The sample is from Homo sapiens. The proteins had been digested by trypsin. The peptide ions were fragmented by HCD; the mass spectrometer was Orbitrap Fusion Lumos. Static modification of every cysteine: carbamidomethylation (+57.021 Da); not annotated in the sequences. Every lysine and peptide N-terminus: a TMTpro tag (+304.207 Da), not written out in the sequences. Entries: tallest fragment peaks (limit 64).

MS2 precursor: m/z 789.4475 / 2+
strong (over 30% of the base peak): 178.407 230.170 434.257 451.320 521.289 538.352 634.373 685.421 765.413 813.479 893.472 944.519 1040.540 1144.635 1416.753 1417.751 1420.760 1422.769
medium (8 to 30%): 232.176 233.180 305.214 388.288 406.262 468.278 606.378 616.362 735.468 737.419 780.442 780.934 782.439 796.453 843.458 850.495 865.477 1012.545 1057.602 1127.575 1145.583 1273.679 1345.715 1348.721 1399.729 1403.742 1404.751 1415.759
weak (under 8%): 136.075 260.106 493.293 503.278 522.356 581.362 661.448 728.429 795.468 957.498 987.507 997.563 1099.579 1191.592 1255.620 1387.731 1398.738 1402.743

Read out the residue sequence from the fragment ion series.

The precursor is at m/z 789.4475, its charge is 2+, and its neutral mass is 1576.880 Da.

The y-ion series, read from the C-terminus, with a start of 19.018 (water plus a proton):
y1 451.320: +432.302 = K(+304.21)
y2 538.352: +87.032 = S
y3 685.421: +147.069 = F
y4 813.479: +128.058 = Q
y5 944.519: +131.040 = M
y6 1057.602: +113.083 = L/I
y7 1144.635: +87.033 = S
What remains between the final y ion and the whole peptide (MH+)? 433.25 = E with the terminal +304.21

The b ladder begins at 1.007 (a proton) and is read from the N-terminus:
b1 434.257: +433.250 = E with the terminal +304.21
b2 521.289: +87.032 = S
b3 634.373: +113.084 = L/I
b4 765.413: +131.040 = M
b5 893.472: +128.059 = Q
b6 1040.540: +147.068 = F
b7 1127.575: +87.035 = S
From the last b ion up to MH+ less water: 432.30 = K(+304.21)

It matches ESLMQFSK, which is 1576.878 Da by calculation. Note that the steps do not separate L from I.

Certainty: secure
Ion assignments: MQ internal = 260.106; tag ion = 305.214; a1 = 406.262; b1 = 434.257; y1 = 451.320; a2 = 493.293; b2-H2O = 503.278; b2 = 521.289; y2 = 538.352; a3 = 606.378; b3-H2O = 616.362; b3 = 634.373; y3 = 685.421; a4 = 737.419; b4 = 765.413; precursor-H2O^2 = 780.442; precursor-NH3^2 = 780.934; y4-H2O = 795.468; y4-NH3 = 796.453; y4 = 813.479; a5 = 865.477; b5 = 893.472; y5 = 944.519; a6 = 1012.545; b6 = 1040.540; y6 = 1057.602; a7 = 1099.579; b7 = 1127.575; y7 = 1144.635